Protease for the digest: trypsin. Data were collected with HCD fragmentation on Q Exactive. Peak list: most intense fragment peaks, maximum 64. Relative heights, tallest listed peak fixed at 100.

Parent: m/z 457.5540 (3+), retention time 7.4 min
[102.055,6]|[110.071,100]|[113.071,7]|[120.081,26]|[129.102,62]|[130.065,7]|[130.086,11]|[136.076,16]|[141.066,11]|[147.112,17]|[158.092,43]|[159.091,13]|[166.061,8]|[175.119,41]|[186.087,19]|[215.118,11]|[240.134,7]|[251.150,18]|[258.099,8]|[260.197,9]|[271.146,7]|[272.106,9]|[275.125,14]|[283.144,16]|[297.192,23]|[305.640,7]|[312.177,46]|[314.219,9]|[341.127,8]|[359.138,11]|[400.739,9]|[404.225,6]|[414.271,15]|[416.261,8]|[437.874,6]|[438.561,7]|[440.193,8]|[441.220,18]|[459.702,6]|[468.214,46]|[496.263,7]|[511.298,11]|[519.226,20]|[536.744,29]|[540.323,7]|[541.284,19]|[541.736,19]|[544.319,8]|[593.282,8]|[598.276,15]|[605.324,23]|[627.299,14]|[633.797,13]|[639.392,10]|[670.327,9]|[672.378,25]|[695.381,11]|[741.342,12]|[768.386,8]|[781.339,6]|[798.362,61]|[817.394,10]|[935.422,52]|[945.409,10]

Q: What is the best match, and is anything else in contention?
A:
* NAIHHGNWEHR (0.99)

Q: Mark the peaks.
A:
m/z 102.055: imm(E)
m/z 110.071: imm(H)
m/z 158.092: a2
m/z 159.091: imm(W)
m/z 175.119: y1
m/z 186.087: b2
m/z 251.150: internal IH
m/z 275.125: internal HH
m/z 305.640: y4-17^2
m/z 312.177: y2
m/z 441.220: y3
m/z 459.702: y7-17^2
m/z 468.214: y7^2
m/z 536.744: y8^2
m/z 593.282: y9^2
m/z 627.299: y4
m/z 741.342: y5
m/z 781.339: y6-17
m/z 798.362: y6
m/z 935.422: y7

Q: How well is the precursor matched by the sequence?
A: Error +1.0 ppm vs. calculated m/z 457.5535.

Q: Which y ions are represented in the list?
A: y1, y2, y3, y4, y5, y6, y7, y8 and y9.